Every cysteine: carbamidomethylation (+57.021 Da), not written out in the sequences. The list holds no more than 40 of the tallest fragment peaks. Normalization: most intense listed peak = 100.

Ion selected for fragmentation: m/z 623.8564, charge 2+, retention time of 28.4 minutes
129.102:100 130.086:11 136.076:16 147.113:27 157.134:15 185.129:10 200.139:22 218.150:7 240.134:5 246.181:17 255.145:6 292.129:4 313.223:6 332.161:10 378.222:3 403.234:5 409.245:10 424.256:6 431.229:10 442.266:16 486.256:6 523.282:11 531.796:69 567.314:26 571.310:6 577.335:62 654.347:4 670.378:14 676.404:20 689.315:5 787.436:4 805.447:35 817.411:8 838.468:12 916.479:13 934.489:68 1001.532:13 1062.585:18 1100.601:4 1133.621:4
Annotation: y1 +K at 147.113, y2 +V at 246.181, y3 +Y at 409.245, y5 +PA at 577.335, y6 +V at 676.404, y7 +E at 805.447, y8 +E at 934.489, y9 +K at 1062.585, y9++ at 531.796, y10 +A at 1133.621, y10++ at 567.314, b2 +LA at 185.129, b3 +K at 313.223, b4 +E at 442.266, b5 +E at 571.310, b6 +V at 670.378, b8 +PA at 838.468, b9 +Y at 1001.532, b10 +V at 1100.601, y1-H2O at 129.102, y1-NH3 at 130.086, y7-H2O at 787.436, y8-H2O at 916.479, y9-NH3++ at 523.282, b4-H2O at 424.256, a2 at 157.134, int AK at 200.139, int PAY at 332.161, int VPAY at 431.229, int KEEV at 486.256, immonium Y at 136.076
Peptide candidates:
1. LAKEEVPAYVK - 99%
PTMs: none | Mass error: +1.1 ppm | Matched intensity: 93% | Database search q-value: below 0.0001 | From protein: NADP-dependent malic enzyme (maeB, A0AA86AQ67) | Protein positions: 350-360 | Taxon: Sulfurospirillum multivorans | Neutral mass: 1245.698 Da | Residues the ladder does not order: P7-A8

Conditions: Organisms in this study: Sulfurospirillum multivorans and Sulfurospirillum cavolei NBRC 109482. Recorded for this sample: material: cells; extract: crude extract, short SDS gel cleanup. The enzyme used for digestion was trypsin. Data were collected with HCD fragmentation on Orbitrap Fusion.